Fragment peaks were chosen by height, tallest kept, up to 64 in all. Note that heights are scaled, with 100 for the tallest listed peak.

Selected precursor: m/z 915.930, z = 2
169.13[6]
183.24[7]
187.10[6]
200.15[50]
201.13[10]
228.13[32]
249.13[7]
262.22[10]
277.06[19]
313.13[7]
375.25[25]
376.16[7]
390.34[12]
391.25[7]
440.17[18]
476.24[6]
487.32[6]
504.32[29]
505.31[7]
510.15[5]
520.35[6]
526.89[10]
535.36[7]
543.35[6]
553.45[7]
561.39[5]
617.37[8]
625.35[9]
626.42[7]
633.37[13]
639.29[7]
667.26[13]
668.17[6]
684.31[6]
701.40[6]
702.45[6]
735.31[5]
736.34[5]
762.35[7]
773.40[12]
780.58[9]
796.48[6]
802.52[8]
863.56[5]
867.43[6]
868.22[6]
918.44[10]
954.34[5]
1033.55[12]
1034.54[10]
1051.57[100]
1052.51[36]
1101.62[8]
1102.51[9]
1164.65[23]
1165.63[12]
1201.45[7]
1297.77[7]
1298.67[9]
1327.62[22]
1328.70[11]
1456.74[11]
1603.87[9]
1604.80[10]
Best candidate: NIFEYLPSAYENGAKD, high
Modified residues: none | Elemental formula: C83H119N19O28 | Theoretical neutral mass: 1829.8472 Da | Bonds covered: 9 of 15 | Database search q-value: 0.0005 | Specificity: one end was not made by the enzyme
Peaks accounted for: 262.22 -> y2, 390.34 -> y4, 633.37 -> y6, 796.48 -> y7, 867.43 -> y8, 1051.57 -> y10, 1164.65 -> y11, 1456.74 -> y13, 1603.87 -> y14, 802.52 -> y14(2+), 228.13 -> b2, 375.25 -> b3, 667.26 -> b5, 780.58 -> b6, 1033.55 -> y10-H2O, 762.35 -> b6-H2O, 200.15 -> a2, 476.24 -> a4, 639.29 -> a5, 504.32 -> y5 or b4, 1327.62 -> y12 or b11, 376.16 -> b3 13C, 668.17 -> b5 13C, 1052.51 -> y10 13C, 1165.63 -> y11 13C, 1604.80 -> y14 13C

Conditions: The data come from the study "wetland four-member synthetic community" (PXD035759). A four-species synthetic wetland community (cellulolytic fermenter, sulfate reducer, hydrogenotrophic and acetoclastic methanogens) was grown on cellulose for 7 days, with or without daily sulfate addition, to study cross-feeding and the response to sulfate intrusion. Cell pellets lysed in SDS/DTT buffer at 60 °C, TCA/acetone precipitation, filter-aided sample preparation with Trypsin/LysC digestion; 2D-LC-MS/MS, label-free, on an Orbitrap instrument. Recorded for this sample: organism: Ruminiclostridium cellulolyticum + Desulfovibrio vulgaris + Methanospirillum hungatei + Methanosaeta concilii; strain: H10 + Hildenborough + JF-1 + GP6; material: cells (quad-culture cell pellet); medium: modified VM medium with 10 g/L cellulose. enzyme=trypsin. Run on LTQ Orbitrap Elite, fragmented with HCD. Fragments were measured at unit resolution, so match them within 0.5 m/z.